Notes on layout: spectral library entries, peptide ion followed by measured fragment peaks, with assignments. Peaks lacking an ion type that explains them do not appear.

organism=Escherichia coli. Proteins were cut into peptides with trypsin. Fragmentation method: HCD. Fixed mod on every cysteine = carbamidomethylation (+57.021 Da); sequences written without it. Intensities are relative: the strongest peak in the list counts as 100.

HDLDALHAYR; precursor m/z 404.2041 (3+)
pk 409.2187 100 [y3], pk 546.2781 79 [y4], pk 273.6425 66 [y4²⁺], pk 175.1188 60 [y1], pk 552.2415 49 [b5],
pk 253.0932 45 [b2], pk 201.1237 42 [int(DL-CO)], pk 481.2052 40 [b4], pk 136.0759 38 [imm Y], pk 338.1813 27 [y2],
pk 209.1037 22 [int(HA)], pk 845.4279 21 [y7], pk 158.0923 17 [y1-NH3], pk 665.3259 17 [b6], pk 348.1628 17 [b3-H2O],
pk 181.1083 16 [int(HA-CO)], pk 344.1436 15 [int(DLD)], pk 659.3668 14 [y5], pk 229.1169 14 [int(DL)], pk 524.2444 13 [a5],
pk 207.1127 13 [int(AY-CO)], pk 730.3937 10 [y6], pk 366.1761 10 [b3], pk 321.1552 10 [y2-NH3], pk 235.1073 8 [int(AY)],
pk 392.1921 8 [y3-NH3], pk 423.2176 5 [y7²⁺], pk 529.2508 5 [y4-NH3], pk 322.1898 4 [int(ALH)], pk 415.1831 4 [int(DLDA)],
pk 251.1504 4 [int(LH)], pk 365.7044 4 [y6²⁺], pk 225.0991 3 [a2], pk 437.2138 3 [b8²⁺], pk 235.0821 3 [b2-H2O],
pk 330.1848 3 [y5²⁺]
Certainty: 99%

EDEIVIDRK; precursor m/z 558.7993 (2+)
pk 630.3937 100 [y5], pk 531.3221 51 [y4], pk 129.1026 35 [y1-H2O], pk 374.1181 32 [b3], pk 743.4736 31 [y6],
pk 303.2138 29 [y2], pk 217.0821 28 [a2], pk 245.0761 26 [b2], pk 227.0661 25 [b2-H2O], pk 356.1094 22 [b3-H2O],
pk 418.2408 11 [y3], pk 147.1128 11 [y1], pk 130.0865 9 [y1-NH3], pk 243.1333 9 [int(EI)], pk 872.5142 8 [y7],
pk 215.1394 8 [int(EI-CO)], pk 487.2035 6 [b4]
Certainty: 99%